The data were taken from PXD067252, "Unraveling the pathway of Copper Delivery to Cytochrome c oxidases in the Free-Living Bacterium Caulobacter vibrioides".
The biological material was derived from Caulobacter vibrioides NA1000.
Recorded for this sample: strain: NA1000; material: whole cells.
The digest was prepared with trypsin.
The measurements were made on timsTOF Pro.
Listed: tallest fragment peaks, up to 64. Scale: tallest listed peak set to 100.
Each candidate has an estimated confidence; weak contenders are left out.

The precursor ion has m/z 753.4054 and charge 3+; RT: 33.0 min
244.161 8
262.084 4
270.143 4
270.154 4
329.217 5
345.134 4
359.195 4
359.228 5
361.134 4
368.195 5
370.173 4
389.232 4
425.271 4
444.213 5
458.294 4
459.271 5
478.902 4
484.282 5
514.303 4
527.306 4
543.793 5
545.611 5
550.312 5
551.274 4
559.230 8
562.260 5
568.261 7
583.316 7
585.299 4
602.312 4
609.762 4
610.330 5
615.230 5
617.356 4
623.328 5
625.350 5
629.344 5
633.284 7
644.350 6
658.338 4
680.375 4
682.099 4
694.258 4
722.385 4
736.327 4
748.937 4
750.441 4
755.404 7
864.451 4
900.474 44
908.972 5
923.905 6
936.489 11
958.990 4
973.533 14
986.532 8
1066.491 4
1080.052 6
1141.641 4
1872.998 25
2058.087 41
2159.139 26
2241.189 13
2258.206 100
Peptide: VTSVAGAGKEAKWEGTIDLTPK - high, 90%
Mods: none
Elemental formula: C100H164N26O33
Calculated monoisotopic mass: 2257.1954 Da
Share of listed intensity explained: 48%
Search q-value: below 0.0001
Protein match: Large ribosomal subunit protein bL21 (rplU, Q9ABB2)
Residues: 98-119
Protein's organism: Caulobacter vibrioides
Peak annotations: 458.294 is y(4); 973.533 is y(9); 644.350 is y(11)(2+); 936.489 is y(18)(2+); 2058.087 is y(20); 2159.139 is y(21); 1080.052 is y(21)(2+); 900.474 is b(10); 550.312 is b(12)(2+); 270.143 is b(3)-18; 2258.206 is precursor